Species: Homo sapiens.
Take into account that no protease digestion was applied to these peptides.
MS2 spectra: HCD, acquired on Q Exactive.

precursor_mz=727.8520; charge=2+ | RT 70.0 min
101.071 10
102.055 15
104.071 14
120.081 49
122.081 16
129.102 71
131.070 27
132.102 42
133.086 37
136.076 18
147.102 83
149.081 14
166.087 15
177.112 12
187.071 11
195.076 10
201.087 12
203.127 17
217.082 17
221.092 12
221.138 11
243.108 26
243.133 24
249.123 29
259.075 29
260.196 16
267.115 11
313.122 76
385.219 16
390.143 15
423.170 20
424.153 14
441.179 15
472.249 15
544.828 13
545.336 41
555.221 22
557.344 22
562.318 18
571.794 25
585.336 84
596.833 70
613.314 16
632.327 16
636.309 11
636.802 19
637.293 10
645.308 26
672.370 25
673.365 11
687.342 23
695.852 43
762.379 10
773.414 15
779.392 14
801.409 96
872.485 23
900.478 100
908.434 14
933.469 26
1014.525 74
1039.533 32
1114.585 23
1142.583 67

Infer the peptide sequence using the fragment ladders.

At charge 2+, a precursor m/z of 727.8520 gives a neutral mass of 1453.689 Da.

y series from the C-terminal end, starting value H2O + H+ (19.018):
y1 166.087: +147.069 = F
y2 313.122: +147.035 = M(+15.99)
y3 441.179: +128.057 = Q
y4 555.221: +114.042 = N
The whole peptide (MH+) lies 899.48 above the last y ion, matching a gap, not read here

b series from the N-terminal end, starting value H+ (1.007):
b ion 385.219: +384.212 = a gap, not read here
b ion 472.249: +87.030 = S
b ion 585.336: +113.087 = L/I
b ion 672.370: +87.034 = S
b ion 801.409: +129.039 = E
b ion 900.478: +99.069 = V
b ion 1014.525: +114.047 = N
b ion 1142.583: +128.058 = Q
Gap between the last b ion and the whole peptide (MH+, less water): 294.10 = possibly F + M(+15.99), or M + Y (order not shown)

Sequence with mass gaps: (384.212 Da)SLSEVNQM[Oxidation]F. Each L may be isoleucine.

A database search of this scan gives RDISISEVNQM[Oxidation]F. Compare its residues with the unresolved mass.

- RDI: calculated 384.212, observed 384.212
The whole peptide comes to 1453.687 Da, against 1453.689 measured.

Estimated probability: 0.99
Assigned peaks: Imm-Q (101.071), Imm-E (102.055), Imm-F (120.081), y1 (166.087), int. SE (217.082), int. NQ (243.108), y2-CH4SO (249.123), y2 (313.122), b3 (385.219), int. NQM[Oxidation] (390.143), y3-H2O (423.170), y3-NH3 (424.153), y3 (441.179), b4 (472.249), y4 (555.221), a5 (557.344), b10++ (571.794), b5 (585.336), b11-H2O++ (636.309), b11-NH3++ (636.802), b11++ (645.308), b6 (672.370), precursor-CH4SO++ (695.852), a7 (773.414), b7 (801.409), a8 (872.485), b8 (900.478), b9 (1014.525), a10 (1114.585), b10 (1142.583)